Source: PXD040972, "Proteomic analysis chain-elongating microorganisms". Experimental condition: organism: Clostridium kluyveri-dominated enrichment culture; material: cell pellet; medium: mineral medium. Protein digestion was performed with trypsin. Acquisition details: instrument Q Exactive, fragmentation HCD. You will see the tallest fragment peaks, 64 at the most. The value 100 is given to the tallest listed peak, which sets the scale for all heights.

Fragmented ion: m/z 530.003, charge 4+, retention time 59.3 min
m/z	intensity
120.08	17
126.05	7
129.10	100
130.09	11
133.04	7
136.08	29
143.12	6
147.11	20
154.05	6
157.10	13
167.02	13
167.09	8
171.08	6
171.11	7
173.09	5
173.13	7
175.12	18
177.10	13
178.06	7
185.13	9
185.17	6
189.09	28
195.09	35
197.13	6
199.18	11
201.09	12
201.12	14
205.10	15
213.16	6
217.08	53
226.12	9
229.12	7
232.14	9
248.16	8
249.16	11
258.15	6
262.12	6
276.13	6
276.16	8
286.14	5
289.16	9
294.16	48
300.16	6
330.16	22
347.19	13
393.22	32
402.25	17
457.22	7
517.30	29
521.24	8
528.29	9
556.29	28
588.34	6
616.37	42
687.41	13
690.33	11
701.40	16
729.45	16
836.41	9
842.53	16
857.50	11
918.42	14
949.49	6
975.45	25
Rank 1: GHVVYIDDDKGPMC[Carbamidomethyl]QLNR
Chance of being right: 99%
Formula: C89H141N27O29S2
Monoisotopic mass: 2115.9830 Da
Matched intensity: 30%
Bond coverage: 10 of 17
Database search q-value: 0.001
Observed mass: 2115.983 Da
Residues the ladder does not order: G1-H2, I6-K10, P12-M13, C14-Q15
Peak labels: [(133.04, "imm C(cam)"), (136.08, "imm Y"), (167.09, "a_2+"), (175.12, "y_1+"), (195.09, "b_2+"), (289.16, "y_2+"), (294.16, "b_3+"), (393.22, "b_4+"), (402.25, "y_3+"), (521.24, "y_13+++"), (528.29, "a_5+"), (556.29, "b_5+"), (690.33, "y_5+"), (918.42, "y_7+"), (975.45, "y_8+")]